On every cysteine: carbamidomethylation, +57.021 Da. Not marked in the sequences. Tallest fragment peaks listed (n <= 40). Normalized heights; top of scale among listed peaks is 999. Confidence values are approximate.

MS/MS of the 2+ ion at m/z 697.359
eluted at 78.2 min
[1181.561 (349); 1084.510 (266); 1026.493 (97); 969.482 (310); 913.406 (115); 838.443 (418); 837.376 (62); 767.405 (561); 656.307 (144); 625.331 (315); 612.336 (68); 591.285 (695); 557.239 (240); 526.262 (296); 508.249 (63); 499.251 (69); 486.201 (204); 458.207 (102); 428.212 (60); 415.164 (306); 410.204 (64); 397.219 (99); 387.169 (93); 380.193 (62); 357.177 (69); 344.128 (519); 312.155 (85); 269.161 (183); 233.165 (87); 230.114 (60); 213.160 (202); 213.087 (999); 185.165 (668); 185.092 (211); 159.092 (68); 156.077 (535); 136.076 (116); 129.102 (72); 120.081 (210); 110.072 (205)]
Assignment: LVPDMAAAVEQIH
Estimated probability: 99%
Modified residues: none | Monoisotopic mass: 1392.7071 Da | Explained intensity: 85% | Bonds covered: 10 of 12 | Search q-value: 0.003 | Protein match: PepSY domain-containing protein (EHO51_07755, A0A3G8M5F9) | Order taken from the database: L1-V2
Matched peaks:
[1181.561 (349) [y11]; 1084.510 (266) [y10]; 1026.493 (97) [none]; 969.482 (310) [y9]; 913.406 (115) [none]; 838.443 (418) [y8]; 837.376 (62) [none]; 767.405 (561) [y7]; 656.307 (144) [none]; 625.331 (315) [y5]; 612.336 (68) [none]; 591.285 (695) [y11++]; 557.239 (240) [int(PDMAAA)]; 526.262 (296) [y4]; 508.249 (63) [y4-H2O]; 499.251 (69) [none]; 486.201 (204) [int(PDMAA)]; 458.207 (102) [none]; 428.212 (60) [int(AVEQ)]; 415.164 (306) [int(PDMA)]; 410.204 (64) [none]; 397.219 (99) [y3]; 387.169 (93) [none]; 380.193 (62) [y3-NH3]; 357.177 (69) [int(VEQ)]; 344.128 (519) [int(PDM)]; 312.155 (85) [int(VPD)]; 269.161 (183) [y2]; 233.165 (87) [none]; 230.114 (60) [none]; 213.160 (202) [b2]; 213.087 (999) [int(PD)]; 185.165 (668) [a2]; 185.092 (211) [int(PD-CO)]; 159.092 (68) [none]; 156.077 (535) [y1]; 136.076 (116) [none]; 129.102 (72) [none]; 120.081 (210) [none]; 110.072 (205) [Imm-H]]

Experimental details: Organism of origin: Methylocystis hydrogenophila. The sample: strain: SC2; material: cells. Peptides were generated by digestion with trypsin. Which instrument? Q Exactive.